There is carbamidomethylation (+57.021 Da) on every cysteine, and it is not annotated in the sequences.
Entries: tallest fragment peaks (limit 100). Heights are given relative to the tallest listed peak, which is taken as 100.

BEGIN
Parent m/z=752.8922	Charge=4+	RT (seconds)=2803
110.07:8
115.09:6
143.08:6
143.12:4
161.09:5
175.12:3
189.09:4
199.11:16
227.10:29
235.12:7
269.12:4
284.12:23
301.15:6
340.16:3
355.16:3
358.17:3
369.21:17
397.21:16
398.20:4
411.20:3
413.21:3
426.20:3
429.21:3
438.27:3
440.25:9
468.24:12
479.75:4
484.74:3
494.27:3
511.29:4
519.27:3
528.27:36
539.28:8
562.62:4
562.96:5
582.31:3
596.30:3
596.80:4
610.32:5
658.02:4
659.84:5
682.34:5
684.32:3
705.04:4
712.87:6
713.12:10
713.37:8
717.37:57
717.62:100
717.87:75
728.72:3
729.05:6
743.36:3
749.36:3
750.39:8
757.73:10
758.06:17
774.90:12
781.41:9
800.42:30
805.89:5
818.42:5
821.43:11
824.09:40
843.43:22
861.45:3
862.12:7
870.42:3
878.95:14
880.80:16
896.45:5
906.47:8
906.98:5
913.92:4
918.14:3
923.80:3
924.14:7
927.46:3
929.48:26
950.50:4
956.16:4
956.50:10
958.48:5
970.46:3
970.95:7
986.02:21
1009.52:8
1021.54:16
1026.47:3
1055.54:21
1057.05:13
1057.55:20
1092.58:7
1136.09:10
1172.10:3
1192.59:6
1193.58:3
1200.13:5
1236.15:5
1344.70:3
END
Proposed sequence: AAPEGLAGASAAALTAHLGSVHPHASFQAAAR, probability 99%
Mods: none
Share of listed intensity explained: 75%
Bond coverage: 22 of 31
Observed mass: 3007.540 Da
Annotated peaks:
| m/z | ion |
|---|---|
| 110.07 | H immonium |
| 115.09 | a2 |
| 143.08 | b2 |
| 175.12 | y1 |
| 284.12 | int PEG |
| 301.15 | int ASAA |
| 355.16 | int APEG |
| 397.21 | int PEGL |
| 398.20 | y11+++ |
| 426.20 | b5 |
| 468.24 | int PEGLA |
| 479.75 | y9++ |
| 511.29 | a6 |
| 519.27 | y10-H2O++ |
| 528.27 | y10++ |
| 539.28 | b6 |
| 562.62 | y16+++ |
| 562.96 | y16+++ isotope |
| 596.80 | y11++ |
| 610.32 | b7 |
| 705.04 | y21+++ |
| 717.37 | y30++++ |
| 717.62 | y30++++ isotope |
| 717.87 | y30++++ 2nd isotope |
| 728.72 | y22+++ |
| 729.05 | y22+++ isotope |
| 750.39 | y7 |
| 757.73 | y23+++ |
| 758.06 | y23+++ isotope |
| 774.90 | y15++ |
| 781.41 | y24+++ |
| 800.42 | y25+++ |
| 821.43 | y8 |
| 824.09 | y26+++ |
| 843.43 | y16++ |
| 878.95 | y17++ |
| 880.80 | y28+++ |
| 896.45 | b11 |
| 923.80 | y29+++ |
| 924.14 | y29+++ isotope |
| 929.48 | y18++ |
| 956.16 | y30+++ |
| 956.50 | y30+++ isotope |
| 958.48 | y9 |
| 986.02 | y19++ |
| 1021.54 | y20++ |
| 1055.54 | y10 |
| 1057.05 | y21++ |
| 1057.55 | y21++ isotope |
| 1092.58 | y22++ |
| 1136.09 | y23++ |
| 1192.59 | y11 |
| 1200.13 | y25++ |

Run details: The sample derives from Homo sapiens. The technique used to fragment the peptides was HCD.